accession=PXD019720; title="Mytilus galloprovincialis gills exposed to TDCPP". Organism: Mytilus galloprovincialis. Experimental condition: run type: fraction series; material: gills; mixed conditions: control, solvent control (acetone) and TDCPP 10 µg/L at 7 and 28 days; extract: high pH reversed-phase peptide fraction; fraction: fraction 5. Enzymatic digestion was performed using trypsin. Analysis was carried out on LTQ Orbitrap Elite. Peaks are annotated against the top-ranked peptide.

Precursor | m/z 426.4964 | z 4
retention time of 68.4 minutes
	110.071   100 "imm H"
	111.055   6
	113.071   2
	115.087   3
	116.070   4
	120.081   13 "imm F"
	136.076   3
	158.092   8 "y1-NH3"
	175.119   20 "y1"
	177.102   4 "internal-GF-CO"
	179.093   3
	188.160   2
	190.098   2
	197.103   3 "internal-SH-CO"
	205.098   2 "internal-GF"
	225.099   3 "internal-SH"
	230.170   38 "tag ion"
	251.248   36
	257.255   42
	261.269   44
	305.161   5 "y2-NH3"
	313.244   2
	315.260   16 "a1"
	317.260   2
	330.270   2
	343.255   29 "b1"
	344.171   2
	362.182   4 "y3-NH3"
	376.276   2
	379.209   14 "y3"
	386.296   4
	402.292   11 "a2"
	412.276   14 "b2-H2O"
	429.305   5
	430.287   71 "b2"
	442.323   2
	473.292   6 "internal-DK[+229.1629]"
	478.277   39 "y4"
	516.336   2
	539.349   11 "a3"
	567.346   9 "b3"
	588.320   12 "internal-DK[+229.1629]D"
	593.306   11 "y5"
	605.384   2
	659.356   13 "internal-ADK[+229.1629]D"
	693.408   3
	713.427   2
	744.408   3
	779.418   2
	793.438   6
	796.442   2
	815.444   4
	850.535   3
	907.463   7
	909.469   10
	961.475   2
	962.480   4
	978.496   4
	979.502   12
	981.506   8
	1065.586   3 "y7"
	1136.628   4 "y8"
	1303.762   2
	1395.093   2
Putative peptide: [+229.1629]-ISHADK[+229.1629]DVGFR, probability 0.99
Modifications: a TMT 6/10/11-plex tag on the N-terminus and a TMT 6/10/11-plex tag on K6
Theoretical neutral mass: 1701.9568 Da
Protein's organism: Mytilus galloprovincialis
Measured neutral mass: 1701.956 Da